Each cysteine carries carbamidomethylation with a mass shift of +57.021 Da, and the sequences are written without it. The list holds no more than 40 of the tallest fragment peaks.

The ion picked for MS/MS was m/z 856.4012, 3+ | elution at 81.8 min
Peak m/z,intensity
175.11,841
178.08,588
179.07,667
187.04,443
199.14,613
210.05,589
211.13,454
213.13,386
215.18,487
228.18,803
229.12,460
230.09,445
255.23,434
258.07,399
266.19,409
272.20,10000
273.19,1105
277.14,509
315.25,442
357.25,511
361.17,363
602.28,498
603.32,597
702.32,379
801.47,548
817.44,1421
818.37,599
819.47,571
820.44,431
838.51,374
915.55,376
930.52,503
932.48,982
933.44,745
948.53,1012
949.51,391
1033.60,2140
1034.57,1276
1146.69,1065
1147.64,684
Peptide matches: {"VQEFESVELSCIITDSQTNDPR": "very strong"}
Theoretical neutral mass: 2566.1857 Da
Mass error: -1.5 ppm
Intensity explained: 64%
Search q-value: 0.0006
Fragment assignments: 175.11 y1, 228.18 b2, 255.23 y2-NH3, 272.20 y2, 357.25 b3, 602.28 y5, 817.44 y7, 819.47 b7, 930.52 b8-H2O, 932.48 y8, 933.44 y8 iso1, 948.53 b8, 949.51 b8 iso1, 1033.60 y9 or a9, 1146.69 y10, 1147.64 y10 iso1

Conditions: Digestion of the proteins employed trypsin. Frag. method: HCD. Low-resolution MS/MS; allow 0.5 m/z on fragment masses.